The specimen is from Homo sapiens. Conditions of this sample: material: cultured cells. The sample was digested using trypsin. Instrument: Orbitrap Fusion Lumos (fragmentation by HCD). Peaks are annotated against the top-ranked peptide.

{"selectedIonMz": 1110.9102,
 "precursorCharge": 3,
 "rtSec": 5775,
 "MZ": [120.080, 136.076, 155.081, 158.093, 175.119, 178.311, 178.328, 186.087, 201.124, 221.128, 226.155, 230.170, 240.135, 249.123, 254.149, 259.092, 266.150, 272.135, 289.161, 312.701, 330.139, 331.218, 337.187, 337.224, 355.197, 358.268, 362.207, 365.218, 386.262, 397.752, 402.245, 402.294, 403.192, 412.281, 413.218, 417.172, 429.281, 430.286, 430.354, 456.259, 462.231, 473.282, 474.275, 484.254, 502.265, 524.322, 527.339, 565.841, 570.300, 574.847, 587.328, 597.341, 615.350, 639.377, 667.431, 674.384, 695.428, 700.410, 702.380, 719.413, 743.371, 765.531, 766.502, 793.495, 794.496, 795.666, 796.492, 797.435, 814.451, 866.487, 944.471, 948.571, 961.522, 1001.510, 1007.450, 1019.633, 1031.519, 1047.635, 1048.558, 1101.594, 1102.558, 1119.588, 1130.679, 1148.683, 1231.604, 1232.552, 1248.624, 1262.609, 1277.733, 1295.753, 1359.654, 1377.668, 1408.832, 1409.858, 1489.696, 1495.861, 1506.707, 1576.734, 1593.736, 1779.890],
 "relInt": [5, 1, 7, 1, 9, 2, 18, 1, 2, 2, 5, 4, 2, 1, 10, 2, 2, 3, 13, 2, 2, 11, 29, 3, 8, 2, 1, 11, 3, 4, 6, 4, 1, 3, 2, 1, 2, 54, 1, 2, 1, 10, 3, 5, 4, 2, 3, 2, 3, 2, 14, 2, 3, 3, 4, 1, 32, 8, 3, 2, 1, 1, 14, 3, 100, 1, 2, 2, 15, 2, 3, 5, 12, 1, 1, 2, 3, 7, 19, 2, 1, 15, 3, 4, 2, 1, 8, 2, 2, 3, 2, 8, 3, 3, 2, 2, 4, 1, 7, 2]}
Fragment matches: 120.080 -> imm. F, 155.081 -> internal-PG, 158.093 -> y1-NH3, 175.119 -> y1, 186.087 -> internal-GQ, 201.124 -> internal-VT, 221.128 -> internal-TF-CO, 230.170 -> cleaved tag, 249.123 -> internal-TF, 254.149 -> internal-VPG, 259.092 -> internal-EE, 266.150 -> internal-PPA, 272.135 -> y2-NH3, 289.161 -> y2, 330.139 -> internal-SGGQ, 331.218 -> b1, 355.197 -> internal-PGVT, 362.207 -> internal-TFL, 365.218 -> internal-VPPA, 402.245 -> y3, 402.294 -> a2, 412.281 -> b2-H2O, 430.286 -> b2, 456.259 -> y4-NH3, 462.231 -> internal-SFNL, 473.282 -> y4, 502.265 -> internal-PGVTF, 527.339 -> b3, 570.300 -> y5-NH3, 587.328 -> y5, 615.350 -> internal-PGVTFL, 667.431 -> a5, 695.428 -> b5, 700.410 -> y6, 766.502 -> a6, 794.496 -> b6, 797.435 -> y7-NH3, 814.451 -> y7, 948.571 -> b8, 961.522 -> y8, 1031.519 -> y9-NH3, 1047.635 -> b9, 1048.558 -> y9, 1102.558 -> y10-NH3, 1119.588 -> y10, 1130.679 -> b10-H2O, 1148.683 -> b10, 1231.604 -> y11-NH3, 1248.624 -> y11, 1277.733 -> b11-H2O, 1295.753 -> b11, 1359.654 -> y12-H2O, 1377.668 -> y12, 1408.832 -> b12, 1489.696 -> y13-NH3, 1495.861 -> b13, 1506.707 -> y13, 1576.734 -> y14-NH3, 1593.736 -> y14
First choice: (+229.16)-TVPPAVPGVTFLSGGQSEEEASFNLNAINR
Assignment confidence: 99%
Mods: a TMT 6/10/11-plex tag on the N-terminus; Theoretical neutral mass: 3329.7095 Da; Precursor mass error: -0.2 ppm; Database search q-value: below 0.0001; Protein match: Fructose-bisphosphate aldolase C (ALDOC, P09972); Protein's organism: Homo sapiens; Observed mass: 3329.709 Da; Residues the ladder does not order: P4-A5, P7-G8, G14-Q16